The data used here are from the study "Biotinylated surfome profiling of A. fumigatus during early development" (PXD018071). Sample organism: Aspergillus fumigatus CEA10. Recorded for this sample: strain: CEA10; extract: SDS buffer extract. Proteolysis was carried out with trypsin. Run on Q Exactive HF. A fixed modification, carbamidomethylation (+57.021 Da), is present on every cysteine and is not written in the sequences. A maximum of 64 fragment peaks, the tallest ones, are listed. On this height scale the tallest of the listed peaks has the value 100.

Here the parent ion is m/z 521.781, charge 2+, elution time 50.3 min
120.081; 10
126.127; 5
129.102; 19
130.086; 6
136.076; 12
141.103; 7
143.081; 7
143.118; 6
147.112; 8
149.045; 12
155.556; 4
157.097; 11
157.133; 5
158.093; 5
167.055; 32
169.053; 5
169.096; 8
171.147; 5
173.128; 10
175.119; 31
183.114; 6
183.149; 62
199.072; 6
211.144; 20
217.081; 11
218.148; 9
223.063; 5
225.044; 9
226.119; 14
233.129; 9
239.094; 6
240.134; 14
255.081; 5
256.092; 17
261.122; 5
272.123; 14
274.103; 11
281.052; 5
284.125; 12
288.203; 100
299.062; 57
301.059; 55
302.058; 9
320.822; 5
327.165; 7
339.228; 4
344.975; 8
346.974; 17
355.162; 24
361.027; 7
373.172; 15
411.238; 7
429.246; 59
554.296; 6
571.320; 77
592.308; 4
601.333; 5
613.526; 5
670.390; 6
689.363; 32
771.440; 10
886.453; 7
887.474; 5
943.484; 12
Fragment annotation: [(129.102, "a2"), (157.097, "b2"), (158.093, "y1-NH3"), (175.119, "y1"), (256.092, "GDT-H2O internal"), (272.123, "b3"), (274.103, "GDT internal"), (284.125, "PAD internal"), (288.203, "y2"), (355.162, "b4-H2O"), (373.172, "b4"), (554.296, "y5-NH3"), (571.320, "y5"), (670.390, "y6"), (771.440, "y7"), (886.453, "y8"), (943.484, "y9")]
Proposed sequence: VGDTVPADLR
Conf.: 99%
PTMs: none
Formula: C44H75N13O16
Monoisotopic mass: 1041.5455 Da
From protein: P-type Na(+) transporter (KXV57_000929, A0A229YDV5)
Protein positions: 158-167
Species: Aspergillus fumigatus
Order not fixed by the main ion series: P6-D8